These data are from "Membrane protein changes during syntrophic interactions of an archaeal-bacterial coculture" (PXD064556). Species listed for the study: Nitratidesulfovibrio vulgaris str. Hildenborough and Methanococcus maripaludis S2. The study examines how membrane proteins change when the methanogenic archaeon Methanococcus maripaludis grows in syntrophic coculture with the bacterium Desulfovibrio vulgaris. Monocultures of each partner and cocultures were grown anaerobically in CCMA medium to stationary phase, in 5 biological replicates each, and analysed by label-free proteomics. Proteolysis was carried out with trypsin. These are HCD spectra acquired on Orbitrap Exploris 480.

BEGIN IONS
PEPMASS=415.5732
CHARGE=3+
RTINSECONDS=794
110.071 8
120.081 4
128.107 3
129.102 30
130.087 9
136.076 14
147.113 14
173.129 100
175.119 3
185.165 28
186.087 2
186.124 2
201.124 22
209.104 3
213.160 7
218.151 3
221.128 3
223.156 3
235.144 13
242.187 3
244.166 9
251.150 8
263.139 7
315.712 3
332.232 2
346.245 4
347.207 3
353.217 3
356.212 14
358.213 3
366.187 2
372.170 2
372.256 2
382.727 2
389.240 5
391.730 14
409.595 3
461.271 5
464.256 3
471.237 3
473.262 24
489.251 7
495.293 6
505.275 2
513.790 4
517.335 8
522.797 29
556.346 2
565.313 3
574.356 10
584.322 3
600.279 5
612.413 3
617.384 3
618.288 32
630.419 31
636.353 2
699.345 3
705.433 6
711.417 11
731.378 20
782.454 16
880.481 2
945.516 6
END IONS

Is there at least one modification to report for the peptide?
None to report.

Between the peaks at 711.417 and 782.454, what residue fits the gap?
The observed gap, 71.037, agrees with the residue mass of alanine (A), 71.037.

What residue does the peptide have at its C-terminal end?
Lysine, i.e. K.

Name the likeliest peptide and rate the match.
{"SLVYAHLDKAK": 0.99}

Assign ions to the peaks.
{"110.071": "H immonium", "129.102": "y(1)-H2O", "130.087": "y(1)-NH3", "136.076": "Y immonium", "147.113": "y(1)", "173.129": "a(2)", "185.165": "int LV-CO", "201.124": "b(2)", "209.104": "int AH", "213.160": "int LV", "218.151": "y(2)", "223.156": "int HL-CO", "235.144": "int VY-CO", "251.150": "int HL", "263.139": "int VY", "346.245": "y(3)", "347.207": "y(6)-H2O²⁺", "356.212": "y(6)²⁺", "372.170": "int YAH", "382.727": "y(7)-H2O²⁺", "391.730": "y(7)²⁺", "461.271": "y(4)", "464.256": "y(8)-H2O²⁺", "471.237": "int VYAH", "473.262": "y(8)²⁺", "505.275": "b(9)-H2O²⁺", "513.790": "y(9)-H2O²⁺", "522.797": "y(9)²⁺", "556.346": "y(5)-H2O", "574.356": "y(5)", "711.417": "y(6)", "782.454": "y(7)", "945.516": "y(8)"}

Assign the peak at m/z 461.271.
The peak at m/z 461.271 is y(4): the last 4 residues (DKAK), charge 1+.

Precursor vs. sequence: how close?
Compared with the calculated m/z (415.5714), the error amounts to +4.3 ppm.

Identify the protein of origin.
HEPN domain-containing protein (MMP0531, Q6LZU2, Methanococcus maripaludis), residues 35 to 45.

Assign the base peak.
Ion a(2) is the peak at m/z 173.129: the first 2 residues (SL), charge 1+, minus CO.